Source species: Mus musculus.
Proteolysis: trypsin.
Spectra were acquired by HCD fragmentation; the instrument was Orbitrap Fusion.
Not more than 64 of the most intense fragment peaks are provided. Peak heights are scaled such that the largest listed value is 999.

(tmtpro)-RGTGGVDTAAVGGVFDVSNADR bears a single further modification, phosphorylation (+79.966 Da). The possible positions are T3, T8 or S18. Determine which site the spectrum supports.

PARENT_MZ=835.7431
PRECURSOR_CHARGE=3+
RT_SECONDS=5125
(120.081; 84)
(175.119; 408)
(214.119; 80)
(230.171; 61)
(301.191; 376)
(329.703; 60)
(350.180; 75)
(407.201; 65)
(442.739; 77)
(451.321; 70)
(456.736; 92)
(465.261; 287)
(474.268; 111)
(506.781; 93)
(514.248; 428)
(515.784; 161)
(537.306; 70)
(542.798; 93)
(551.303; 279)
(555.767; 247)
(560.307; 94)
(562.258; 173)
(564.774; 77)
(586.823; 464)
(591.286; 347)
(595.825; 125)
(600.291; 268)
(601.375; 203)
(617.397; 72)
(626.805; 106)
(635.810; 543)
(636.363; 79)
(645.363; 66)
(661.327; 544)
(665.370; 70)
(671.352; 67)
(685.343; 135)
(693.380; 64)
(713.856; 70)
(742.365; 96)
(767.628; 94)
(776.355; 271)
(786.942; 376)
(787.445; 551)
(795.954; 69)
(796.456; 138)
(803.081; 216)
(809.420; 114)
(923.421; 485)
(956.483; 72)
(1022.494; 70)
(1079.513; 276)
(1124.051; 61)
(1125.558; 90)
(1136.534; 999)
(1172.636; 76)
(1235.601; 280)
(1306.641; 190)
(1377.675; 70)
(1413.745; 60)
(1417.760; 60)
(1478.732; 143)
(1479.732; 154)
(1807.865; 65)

On the basis of b6 2+ at 456.736, b7 2+ at 514.248 and y15 at 1478.732, the site that fits is T3, not T8. With the modification on T3 there is a fit to b10 2+ at 635.810, y6 at 661.327 and y11 at 1136.534; with it on S18 there is not. Assigned site T3: (tmtpro)-RGT(ph)GGVDTAAVGGVFDVSNADR.

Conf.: confident
Assignments:
  175.119 y1
  562.258 y5
  661.327 y6
  776.355 y7
  923.421 y8
  1022.494 y9
  1079.513 y10
  1136.534 y11
  1235.601 y12
  1306.641 y13
  1377.675 y14
  1478.732 y15
  350.180 b3 2+
  407.201 b5 2+
  456.736 b6 2+
  514.248 b7 2+
  564.774 b8 2+
  600.291 b9 2+
  635.810 b10 2+
  685.343 b11 2+
  713.856 b12 2+
  742.365 b13 2+
  601.375 b3-H3PO4
  301.191 b3-H3PO4 2+
  329.703 b4-H3PO4 2+
  465.261 b7-H3PO4 2+
  515.784 b8-H3PO4 2+
  555.767 b8-H2O 2+
  551.303 b9-H3PO4 2+
  591.286 b9-H2O 2+
  1172.636 b10-H3PO4
  586.823 b10-H3PO4 2+
  626.805 b10-H2O 2+
  693.380 b13-H3PO4 2+
  671.352 a3
  803.081 precursor-H3PO4 3+
  214.119 internal GGV
  120.081 immonium F
  1479.732 y15 13C